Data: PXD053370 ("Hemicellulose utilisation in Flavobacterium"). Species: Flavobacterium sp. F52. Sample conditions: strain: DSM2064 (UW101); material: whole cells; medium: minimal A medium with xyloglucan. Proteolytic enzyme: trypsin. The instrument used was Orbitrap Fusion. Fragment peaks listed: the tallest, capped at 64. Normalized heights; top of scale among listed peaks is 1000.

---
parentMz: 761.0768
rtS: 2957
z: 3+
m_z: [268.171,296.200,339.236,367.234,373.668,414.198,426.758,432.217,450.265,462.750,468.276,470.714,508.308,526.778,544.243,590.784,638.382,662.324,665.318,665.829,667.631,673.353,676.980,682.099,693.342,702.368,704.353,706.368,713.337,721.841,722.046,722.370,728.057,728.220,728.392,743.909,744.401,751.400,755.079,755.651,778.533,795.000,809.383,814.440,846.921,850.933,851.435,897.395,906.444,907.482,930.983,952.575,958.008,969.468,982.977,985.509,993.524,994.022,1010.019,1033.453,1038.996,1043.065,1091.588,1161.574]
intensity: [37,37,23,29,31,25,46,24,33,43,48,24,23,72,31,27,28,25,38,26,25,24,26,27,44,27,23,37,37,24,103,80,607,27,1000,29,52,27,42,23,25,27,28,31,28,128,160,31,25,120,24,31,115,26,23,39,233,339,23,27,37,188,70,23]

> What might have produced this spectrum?
#1 VPVATIGTVLYDKEGTEFTIK, probability 99%

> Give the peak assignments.
296.200 (b(3)), 339.236 (a(4)), 367.234 (b(4)), 450.265 (b(5)-H2O), 468.276 (b(5)), 508.308 (y(4)), 526.778 (y(9)++), 638.382 (b(7)), 665.829 (y(11)++), 722.370 (y(12)++), 728.057 (y(20)+++), 728.392 (y(20)+++ isotope), 743.909 (b(14)++), 755.079 (prec-H2O+++), 814.440 (b(16)-NH3++), 850.933 (y(15)++), 851.435 (y(15)++ isotope), 906.444 (y(8)-H2O), 907.482 (y(16)++), 958.008 (y(17)++), 993.524 (y(18)++), 994.022 (y(18)++ isotope), 1043.065 (y(19)++), 1091.588 (y(20)++)